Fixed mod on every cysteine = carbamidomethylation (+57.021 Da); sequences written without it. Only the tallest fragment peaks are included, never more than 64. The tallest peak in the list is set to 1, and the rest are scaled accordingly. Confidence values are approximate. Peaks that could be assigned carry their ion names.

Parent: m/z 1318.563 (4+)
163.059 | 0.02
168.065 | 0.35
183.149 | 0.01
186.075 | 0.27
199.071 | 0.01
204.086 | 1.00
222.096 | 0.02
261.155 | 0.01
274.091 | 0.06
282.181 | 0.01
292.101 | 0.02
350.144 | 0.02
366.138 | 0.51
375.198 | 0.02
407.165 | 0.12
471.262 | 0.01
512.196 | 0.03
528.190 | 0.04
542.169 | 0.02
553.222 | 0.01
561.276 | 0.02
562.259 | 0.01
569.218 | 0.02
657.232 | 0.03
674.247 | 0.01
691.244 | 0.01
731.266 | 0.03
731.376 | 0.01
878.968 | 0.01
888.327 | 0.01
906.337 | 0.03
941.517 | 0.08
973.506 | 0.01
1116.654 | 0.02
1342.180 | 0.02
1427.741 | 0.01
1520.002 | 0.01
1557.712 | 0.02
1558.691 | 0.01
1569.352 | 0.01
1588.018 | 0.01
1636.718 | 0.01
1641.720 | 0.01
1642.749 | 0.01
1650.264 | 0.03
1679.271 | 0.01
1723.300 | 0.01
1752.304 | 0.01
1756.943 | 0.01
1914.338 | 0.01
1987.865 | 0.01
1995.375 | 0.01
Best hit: not identified
Observed mass: 5270.223 Da

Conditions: Protease used: trypsin. These are HCD spectra.